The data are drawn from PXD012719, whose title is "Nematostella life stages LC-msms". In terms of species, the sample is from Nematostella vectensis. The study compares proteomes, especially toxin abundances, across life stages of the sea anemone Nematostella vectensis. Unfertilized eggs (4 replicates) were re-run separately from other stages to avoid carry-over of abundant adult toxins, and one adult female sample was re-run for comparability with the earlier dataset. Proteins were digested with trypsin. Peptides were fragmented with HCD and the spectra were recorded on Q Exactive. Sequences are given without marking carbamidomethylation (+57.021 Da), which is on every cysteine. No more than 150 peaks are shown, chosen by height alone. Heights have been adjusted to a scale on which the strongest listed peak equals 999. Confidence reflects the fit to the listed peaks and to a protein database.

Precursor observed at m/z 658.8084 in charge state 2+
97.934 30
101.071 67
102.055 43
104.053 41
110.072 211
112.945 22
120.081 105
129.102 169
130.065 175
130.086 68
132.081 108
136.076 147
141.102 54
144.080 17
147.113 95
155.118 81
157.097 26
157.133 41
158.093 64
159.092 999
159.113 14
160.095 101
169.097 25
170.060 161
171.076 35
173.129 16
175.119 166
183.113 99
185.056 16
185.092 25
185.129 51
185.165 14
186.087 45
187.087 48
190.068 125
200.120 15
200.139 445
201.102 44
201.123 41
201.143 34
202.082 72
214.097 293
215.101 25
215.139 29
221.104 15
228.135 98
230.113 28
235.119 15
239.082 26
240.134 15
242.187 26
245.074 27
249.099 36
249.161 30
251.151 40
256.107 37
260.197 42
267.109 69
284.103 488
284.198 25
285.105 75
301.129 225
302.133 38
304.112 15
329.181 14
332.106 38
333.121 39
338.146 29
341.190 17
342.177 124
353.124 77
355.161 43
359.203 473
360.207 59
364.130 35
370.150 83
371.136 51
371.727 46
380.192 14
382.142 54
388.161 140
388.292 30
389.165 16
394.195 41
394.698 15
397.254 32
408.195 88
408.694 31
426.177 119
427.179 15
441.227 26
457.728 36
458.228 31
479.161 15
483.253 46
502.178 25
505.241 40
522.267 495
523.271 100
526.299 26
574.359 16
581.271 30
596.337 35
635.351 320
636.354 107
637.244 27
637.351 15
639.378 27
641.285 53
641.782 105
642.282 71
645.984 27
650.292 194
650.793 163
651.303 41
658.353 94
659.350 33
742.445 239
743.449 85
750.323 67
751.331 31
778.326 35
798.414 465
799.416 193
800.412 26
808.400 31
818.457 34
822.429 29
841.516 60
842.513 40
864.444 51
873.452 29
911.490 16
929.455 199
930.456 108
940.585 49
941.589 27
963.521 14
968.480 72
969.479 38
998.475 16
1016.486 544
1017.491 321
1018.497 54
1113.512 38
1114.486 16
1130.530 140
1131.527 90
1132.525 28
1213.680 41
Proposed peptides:
  WNSMYLYPSR, 99%
PTMs: none
Monoisotopic mass: 1315.6019 Da
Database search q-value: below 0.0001
Protein's organism: Nematostella vectensis
Observed mass: 1315.602 Da
Peak annotations: 104.05 imm(M) | 136.08 imm(Y) | 157.10 internal-PS-CO | 158.09 y1-NH3 | 159.09 imm(W) | 160.10 imm(W) iso1 | 175.12 y1 | 185.09 internal-PS | 202.08 internal-NS | 284.10 b2-NH3 | 285.11 b2-NH3 iso1 | 301.13 b2 | 302.13 b2 iso1 | 333.12 internal-NSM | 341.19 y3-H2O | 342.18 y3-NH3 | 359.20 y3 | 360.21 y3 iso1 | 364.13 internal-SMY-H2O | 370.15 b3-H2O | 371.14 b3-NH3 | 382.14 internal-SMY | 388.16 b3 | 389.17 b3 iso1 | 408.20 internal-MYL | 502.18 b4-NH3 | 505.24 y4-NH3 | 522.27 y4 | 523.27 y4 iso1 | 635.35 y5 | 636.35 y5 iso1 | 637.35 y5 iso2 | 650.29 precursor-NH3^2+ | 650.79 precursor-NH3^2+ iso1 | 778.33 b6-NH3 | 798.41 y6 | 799.42 y6 iso1 | 800.41 y6 iso2 | 929.46 y7 | 930.46 y7 iso1 | 998.48 y8-H2O | 1016.49 y8 | 1017.49 y8 iso1 | 1018.50 y8 iso2 | 1113.51 y9-NH3 | 1130.53 y9 | 1131.53 y9 iso1 | 1132.53 y9 iso2
Probably co-isolated: GAVHSEPHVVTVNGQHLGDVEDVSNAIEHLK (5+, m/z 658.33): 147.11 y1 | 228.14 b3 | 260.20 y2 | 397.25 y3 | 526.30 y4 | 581.27 b6 | 639.38 y5 | 911.49 y8